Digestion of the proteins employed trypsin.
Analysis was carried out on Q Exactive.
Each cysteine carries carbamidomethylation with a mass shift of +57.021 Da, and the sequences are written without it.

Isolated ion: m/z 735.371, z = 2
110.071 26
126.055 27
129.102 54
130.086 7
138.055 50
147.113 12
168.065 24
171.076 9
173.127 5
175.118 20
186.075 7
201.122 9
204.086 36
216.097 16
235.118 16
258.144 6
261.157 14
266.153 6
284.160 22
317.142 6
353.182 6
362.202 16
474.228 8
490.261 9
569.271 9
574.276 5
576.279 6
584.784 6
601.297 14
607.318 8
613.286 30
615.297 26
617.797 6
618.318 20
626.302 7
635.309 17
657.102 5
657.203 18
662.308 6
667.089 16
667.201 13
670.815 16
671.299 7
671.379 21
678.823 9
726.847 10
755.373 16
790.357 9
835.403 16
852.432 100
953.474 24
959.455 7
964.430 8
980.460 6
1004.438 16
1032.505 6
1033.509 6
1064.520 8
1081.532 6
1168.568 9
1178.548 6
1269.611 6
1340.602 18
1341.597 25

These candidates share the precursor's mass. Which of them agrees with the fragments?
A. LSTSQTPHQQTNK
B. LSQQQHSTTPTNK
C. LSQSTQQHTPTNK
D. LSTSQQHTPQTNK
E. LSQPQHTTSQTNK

A = LSTSQTPHQQTNK.

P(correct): 0.99
Interpreted peaks: 110.071 is imm(H); 129.102 is y1-H2O; 130.086 is y1-NH3; 147.113 is y1; 173.127 is a2; 201.122 is b2; 216.097 is int(SQ); 235.118 is int(PH); 261.157 is y2; 284.160 is b3-H2O; 317.142 is int(TSQ); 362.202 is y3; 490.261 is y4; 576.279 is y10-NH3++; 584.784 is y10++; 601.297 is y5-NH3; 618.318 is b6; 626.302 is y11-H2O++; 635.309 is y11++; 662.308 is b12++; 678.823 is y12++; 726.847 is precursor-NH3++; 755.373 is y6; 835.403 is b8-NH3; 852.432 is b8; 953.474 is y8; 980.460 is b9; 1064.520 is y9-NH3; 1081.532 is y9; 1168.568 is y10; 1269.611 is y11